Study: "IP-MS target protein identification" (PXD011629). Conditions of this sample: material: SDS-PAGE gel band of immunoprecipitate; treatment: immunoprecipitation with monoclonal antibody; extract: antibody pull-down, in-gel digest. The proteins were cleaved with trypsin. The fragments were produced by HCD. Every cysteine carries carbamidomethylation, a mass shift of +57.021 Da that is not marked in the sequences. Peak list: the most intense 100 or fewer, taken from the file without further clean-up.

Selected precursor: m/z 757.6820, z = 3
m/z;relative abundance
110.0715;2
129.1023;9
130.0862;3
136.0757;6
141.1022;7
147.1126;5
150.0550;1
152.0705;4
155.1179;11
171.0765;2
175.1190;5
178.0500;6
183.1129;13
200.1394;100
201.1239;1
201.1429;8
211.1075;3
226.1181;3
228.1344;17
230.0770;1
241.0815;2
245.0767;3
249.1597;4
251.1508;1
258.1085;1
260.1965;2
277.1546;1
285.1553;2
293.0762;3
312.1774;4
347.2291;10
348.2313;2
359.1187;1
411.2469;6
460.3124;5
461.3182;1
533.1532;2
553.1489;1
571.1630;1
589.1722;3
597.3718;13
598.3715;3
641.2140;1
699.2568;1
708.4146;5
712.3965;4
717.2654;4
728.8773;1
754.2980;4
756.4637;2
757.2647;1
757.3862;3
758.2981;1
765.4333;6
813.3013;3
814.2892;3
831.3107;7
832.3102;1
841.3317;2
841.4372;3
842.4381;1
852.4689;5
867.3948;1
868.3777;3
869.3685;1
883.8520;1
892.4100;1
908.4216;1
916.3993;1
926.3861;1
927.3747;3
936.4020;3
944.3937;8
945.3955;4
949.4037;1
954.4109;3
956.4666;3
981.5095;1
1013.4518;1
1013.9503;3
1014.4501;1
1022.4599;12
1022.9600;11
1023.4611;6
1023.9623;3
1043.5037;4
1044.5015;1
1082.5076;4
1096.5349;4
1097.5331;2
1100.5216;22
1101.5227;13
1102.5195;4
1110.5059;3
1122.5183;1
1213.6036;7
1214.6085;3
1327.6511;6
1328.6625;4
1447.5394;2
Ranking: {"NIGGDEDDKNIGSDEDHLSLK": 0.99}
Calculated mass: 2270.0299 Da | Precursor mass error: -2.5 ppm | Bond coverage: 14 of 20 | Protein's organism: Homo sapiens | Order not shown by the fragments: N1-I2, G4-K9
Labelled peaks:
200.1394: a2
1100.5216: y10
228.1344: b2
1101.5227: y10 iso1
597.3718: y5
183.1129: LS-H2O internal
1022.4599: y19++
1022.9600: y19++ iso1
347.2291: y3
129.1023: y1-H2O
201.1429: a2 iso1
944.3937: b9
1213.6036: y11
1327.6511: y12
1023.4611: y19++ iso2
147.1126: y1
460.3124: y4
1043.5037: y9
1328.6625: y12 iso1
712.3965: y6
1082.5076: y10-H2O
945.3955: b9 iso1
1102.5195: y10 iso2
1013.9503: y19-NH3++
956.4666: y8
211.1075: b2-NH3
841.4372: y7
927.3747: b9-NH3
130.0862: y1-NH3
1214.6085: y11 iso1
598.3715: y5 iso1
245.0767: DE internal
1023.9623: y19++ iso3
285.1553: b3
260.1965: y2
348.2313: y3 iso1
110.0715: imm. H
1013.4518: y19-H2O++
916.3993: a9
201.1239: LS internal
926.3861: b9-H2O
1014.4501: y19-NH3++ iso1
1044.5015: y9 iso1
359.1187: GGDE internal
461.3182: y4 iso1
230.0770: GGD internal
842.4381: y7 iso1
251.1508: HL internal